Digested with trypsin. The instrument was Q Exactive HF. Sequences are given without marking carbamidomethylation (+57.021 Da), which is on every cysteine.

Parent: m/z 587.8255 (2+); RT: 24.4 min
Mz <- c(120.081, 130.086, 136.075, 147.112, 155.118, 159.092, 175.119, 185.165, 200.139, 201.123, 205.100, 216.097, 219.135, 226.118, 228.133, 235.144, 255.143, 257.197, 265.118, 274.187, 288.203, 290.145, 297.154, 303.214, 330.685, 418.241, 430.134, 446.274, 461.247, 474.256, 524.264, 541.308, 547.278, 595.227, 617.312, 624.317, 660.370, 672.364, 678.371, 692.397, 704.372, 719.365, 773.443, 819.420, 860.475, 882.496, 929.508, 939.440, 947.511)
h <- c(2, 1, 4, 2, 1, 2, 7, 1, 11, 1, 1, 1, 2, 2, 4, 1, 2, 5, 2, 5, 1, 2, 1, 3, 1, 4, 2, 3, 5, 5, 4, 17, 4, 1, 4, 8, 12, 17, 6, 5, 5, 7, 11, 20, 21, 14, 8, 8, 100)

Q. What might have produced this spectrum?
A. NLSSLLEDRK
How sure: very high
Other contenders: n/a

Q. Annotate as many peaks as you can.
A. 947.511 is y8+ | 860.475 is y7+ | 660.370 is y5+ | 773.443 is y6+ | 200.139 is a2+ | 929.508 is y8-H2O+ | 474.256 is y8++ | 228.133 is b2+ | 547.278 is y4+ | 418.241 is y3+ | 303.214 is y2+ | 147.112 is y1+ | 297.154 is b3-H2O+ | 330.685 is y5++ | 201.123 is int. LS | 130.086 is y1-NH3+